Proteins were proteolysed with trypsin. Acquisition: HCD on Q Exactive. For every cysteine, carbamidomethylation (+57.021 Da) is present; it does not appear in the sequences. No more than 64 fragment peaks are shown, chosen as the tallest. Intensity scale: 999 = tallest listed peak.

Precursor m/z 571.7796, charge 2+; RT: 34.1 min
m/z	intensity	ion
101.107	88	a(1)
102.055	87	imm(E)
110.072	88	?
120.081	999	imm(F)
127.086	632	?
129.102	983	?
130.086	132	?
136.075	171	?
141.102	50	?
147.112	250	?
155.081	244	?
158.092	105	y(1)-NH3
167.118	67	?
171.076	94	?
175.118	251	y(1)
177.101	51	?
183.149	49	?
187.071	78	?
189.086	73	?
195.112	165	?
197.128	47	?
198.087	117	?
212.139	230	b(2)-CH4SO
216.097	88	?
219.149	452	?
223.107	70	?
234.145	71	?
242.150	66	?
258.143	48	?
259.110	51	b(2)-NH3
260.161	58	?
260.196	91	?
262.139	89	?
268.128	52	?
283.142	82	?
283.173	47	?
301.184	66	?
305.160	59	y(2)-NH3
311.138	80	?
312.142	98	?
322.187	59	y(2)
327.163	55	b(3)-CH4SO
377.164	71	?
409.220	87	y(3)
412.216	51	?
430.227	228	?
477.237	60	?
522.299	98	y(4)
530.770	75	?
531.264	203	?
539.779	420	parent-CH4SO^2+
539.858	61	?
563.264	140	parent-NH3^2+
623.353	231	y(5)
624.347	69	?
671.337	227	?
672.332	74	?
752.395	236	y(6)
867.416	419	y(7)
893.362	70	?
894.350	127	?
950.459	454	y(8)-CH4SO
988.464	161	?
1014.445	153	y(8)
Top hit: KM[Oxidation]DETISFR (99%)
Molecular formula: C48H79N13O17S
Calculated mass: 1141.5438 Da
Mass error: +0.8 ppm
Bonds covered: 8 of 8
Measured neutral mass: 1141.545 Da
Order taken from the database: none